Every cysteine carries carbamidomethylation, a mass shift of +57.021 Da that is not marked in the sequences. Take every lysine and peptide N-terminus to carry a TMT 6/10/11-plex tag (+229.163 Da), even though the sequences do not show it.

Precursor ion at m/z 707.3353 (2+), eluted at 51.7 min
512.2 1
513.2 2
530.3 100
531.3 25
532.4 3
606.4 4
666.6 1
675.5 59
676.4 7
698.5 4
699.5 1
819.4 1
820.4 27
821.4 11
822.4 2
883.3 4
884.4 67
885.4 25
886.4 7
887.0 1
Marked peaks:
530.3: y5
884.4: b5
698.5: precursor-18^2+
531.3: y5 M+1
885.4: b5 M+1
Candidates:
1) TYQM(ox)DPGNSR - 60%
Precursor neutral mass: 1412.656 Da

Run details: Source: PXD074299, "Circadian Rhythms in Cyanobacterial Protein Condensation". The origin of the sample is Synechococcus elongatus PCC 7942 = FACHB-805. Enzyme used for proteolysis: trypsin. For these measurements the instrument was Orbitrap Fusion Lumos and fragmentation was done by CID. Expect fragment mass errors of up to 0.5 m/z.